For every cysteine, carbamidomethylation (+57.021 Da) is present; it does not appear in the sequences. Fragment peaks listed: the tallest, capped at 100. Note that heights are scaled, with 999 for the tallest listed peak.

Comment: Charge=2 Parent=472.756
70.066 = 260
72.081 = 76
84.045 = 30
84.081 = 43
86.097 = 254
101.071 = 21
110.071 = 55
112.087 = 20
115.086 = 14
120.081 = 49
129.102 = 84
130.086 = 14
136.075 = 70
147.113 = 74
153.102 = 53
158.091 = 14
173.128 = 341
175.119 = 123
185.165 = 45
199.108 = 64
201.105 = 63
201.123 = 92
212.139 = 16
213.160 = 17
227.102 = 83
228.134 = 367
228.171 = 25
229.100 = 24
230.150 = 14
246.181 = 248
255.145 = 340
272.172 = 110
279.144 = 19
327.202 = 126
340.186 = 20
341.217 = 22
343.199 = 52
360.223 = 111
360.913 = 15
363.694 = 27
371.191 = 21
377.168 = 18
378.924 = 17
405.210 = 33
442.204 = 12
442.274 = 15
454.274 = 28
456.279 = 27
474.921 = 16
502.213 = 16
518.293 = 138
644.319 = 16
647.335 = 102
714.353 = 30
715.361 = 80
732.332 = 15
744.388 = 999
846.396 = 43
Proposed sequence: SLPELTER [98%]
Elemental formula: C40H69N11O15 | Matched intensity: 51% | Bonds covered: 5 of 7 | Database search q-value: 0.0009 | Order not fixed by the main ion series: S1-L2, T6-E7
Ion assignments:
m/z 175.12: y1
m/z 405.21: y3
m/z 518.29: y4
m/z 647.34: y5
m/z 744.39: y6
m/z 201.12: b2
m/z 158.09: y1-NH3
m/z 363.69: y6-H2O^2+
m/z 173.13: a2
m/z 199.11: int(PE-CO)
m/z 227.10: int(PE)
m/z 340.19: int(LPE)
m/z 70.07: imm P
m/z 84.05: imm E-H2O
m/z 86.10: imm L/I
m/z 112.09: imm R-NH3

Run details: Organism(s): Arabidopsis thaliana. Conditions of this sample: strain: Col-0; material: root; treatment: biotin 150 µM, 1 h; extract: streptavidin pull-down of biotinylated proteins. The peptides come from proteins digested with trypsin. Recorded on Q Exactive HF. Charge deconvolution was applied to those fragments whose charge was readable.